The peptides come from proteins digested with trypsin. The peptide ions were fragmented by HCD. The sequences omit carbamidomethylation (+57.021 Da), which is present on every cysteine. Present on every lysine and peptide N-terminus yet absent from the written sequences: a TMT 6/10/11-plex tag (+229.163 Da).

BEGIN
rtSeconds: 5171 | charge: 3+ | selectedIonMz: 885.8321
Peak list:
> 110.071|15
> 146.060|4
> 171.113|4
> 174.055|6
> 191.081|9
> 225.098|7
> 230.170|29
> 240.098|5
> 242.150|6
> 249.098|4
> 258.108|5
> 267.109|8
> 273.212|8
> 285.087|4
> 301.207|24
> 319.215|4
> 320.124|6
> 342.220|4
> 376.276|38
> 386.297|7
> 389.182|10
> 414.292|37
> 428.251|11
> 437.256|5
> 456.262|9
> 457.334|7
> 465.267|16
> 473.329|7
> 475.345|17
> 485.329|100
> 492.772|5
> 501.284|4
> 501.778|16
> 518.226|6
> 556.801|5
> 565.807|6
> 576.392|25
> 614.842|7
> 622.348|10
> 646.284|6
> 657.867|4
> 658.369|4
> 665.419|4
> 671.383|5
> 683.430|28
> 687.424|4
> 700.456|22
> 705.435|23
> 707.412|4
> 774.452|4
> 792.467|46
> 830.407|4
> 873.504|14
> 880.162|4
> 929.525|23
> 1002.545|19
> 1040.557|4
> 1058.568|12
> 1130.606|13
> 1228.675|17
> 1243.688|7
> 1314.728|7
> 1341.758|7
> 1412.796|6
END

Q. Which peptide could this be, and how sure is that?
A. ALAPTW(+3.99)EQLALGLEHSETVK (0.90)

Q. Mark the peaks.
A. y1 (376.28) | y2 (475.35) | y3 (576.39) | y4 (705.44) | y5 (792.47) | y6 (929.53) | y6 2+ (465.27) | y7 (1058.57) | y9 (1228.68) | y9 2+ (614.84) | y10 (1341.76) | y10 2+ (671.38) | y11 (1412.80) | b1 (301.21) | b2 (414.29) | b3 (485.33) | b5 (683.43) | b6 (873.50) | b7 (1002.55) | b8 (1130.61) | b9 (1243.69) | b10 (1314.73) | b17 2+ (1040.56) | y4-H2O (687.42) | y5-H2O (774.45) | y6-H2O 2+ (456.26) | b5-H2O (665.42) | a1 (273.21) | a2 (386.30) | a3 (457.33) | precursor-NH3 3+ (880.16) | internal-LG (171.11) | internal-HS (225.10) | internal-EQ-H2O (240.10) | internal-QL (242.15) | internal-EH-H2O (249.10) | internal-EQ (258.11) | internal-EH (267.11) | internal-W(+3.99)E (320.12) | internal-PTW(+3.99) (389.18) | internal-PTW(+3.99)E (518.23) | internal-PTW(+3.99)EQ (646.28) | H immonium (110.07) | whole tag (230.17)